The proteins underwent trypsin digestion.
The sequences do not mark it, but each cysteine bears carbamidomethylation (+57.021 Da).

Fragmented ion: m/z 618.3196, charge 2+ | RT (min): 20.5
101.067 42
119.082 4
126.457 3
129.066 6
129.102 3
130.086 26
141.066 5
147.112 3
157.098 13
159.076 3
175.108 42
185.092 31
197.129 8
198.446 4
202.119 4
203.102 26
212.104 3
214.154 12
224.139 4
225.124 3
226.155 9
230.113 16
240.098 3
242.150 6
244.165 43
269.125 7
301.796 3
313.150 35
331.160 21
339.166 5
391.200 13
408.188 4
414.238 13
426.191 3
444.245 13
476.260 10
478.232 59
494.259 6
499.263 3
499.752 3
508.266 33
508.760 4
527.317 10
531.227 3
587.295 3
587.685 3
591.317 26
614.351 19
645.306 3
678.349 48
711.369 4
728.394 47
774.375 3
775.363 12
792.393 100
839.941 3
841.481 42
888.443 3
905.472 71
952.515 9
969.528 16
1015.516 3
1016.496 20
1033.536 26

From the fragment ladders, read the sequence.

Precursor m/z 618.3196, charge 2+, neutral mass 1234.625 Da.

y series, reading in from the C-terminus, initial value water plus a proton (19.018):
y1 147.112: +128.094 = K
y2 244.165: +97.053 = P
y3 391.200: +147.035 = M(+15.99)
y4 478.232: +87.032 = S
y5 591.317: +113.085 = L/I
y6 678.349: +87.032 = S
y7 792.393: +114.044 = N
y8 905.472: +113.079 = L/I
y9 1033.536: +128.064 = Q
Step from the last y ion to MH+: 202.10 = a gap that may be A + M, or T + T (this step gives no order)

b-ion ladder, read starting at the N-terminus, from a single proton (1.007):
b2 203.102: +202.095 = a gap that may be A + M, or T + T (this step gives no order)
b3 331.160: +128.058 = Q
b4 444.245: +113.085 = L/I

Sequence with mass gaps: <gap 202.095>QLNSLSM(+15.99)PK. Each L may be isoleucine.

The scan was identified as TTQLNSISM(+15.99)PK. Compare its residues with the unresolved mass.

202.095 Da is TT, whose residues add up to 202.095.
Calculated mass 1234.623 Da; observed 1234.625 Da.

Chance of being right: 99%
Fragment assignments: 129.102 is y1-H2O | 130.086 is y1-NH3 | 147.112 is y1 | 175.108 is a2 | 185.092 is b2-H2O | 202.119 is internal-TQ-CO | 203.102 is b2 | 212.104 is internal-TQ-H2O | 214.154 is internal-QL-CO | 226.155 is y2-H2O | 230.113 is internal-TQ | 242.150 is internal-QL | 244.165 is y2 | 313.150 is b3-H2O | 331.160 is b3 | 391.200 is y3 | 444.245 is b4 | 478.232 is y4 | 508.266 is y9-H2O²⁺ | 508.760 is y9-NH3²⁺ | 527.317 is y5-CH4SO | 591.317 is y5 | 614.351 is y6-CH4SO | 678.349 is y6 | 728.394 is y7-CH4SO | 774.375 is y7-H2O | 775.363 is y7-NH3 | 792.393 is y7 | 841.481 is y8-CH4SO | 888.443 is y8-NH3 | 905.472 is y8 | 1015.516 is y9-H2O | 1033.536 is y9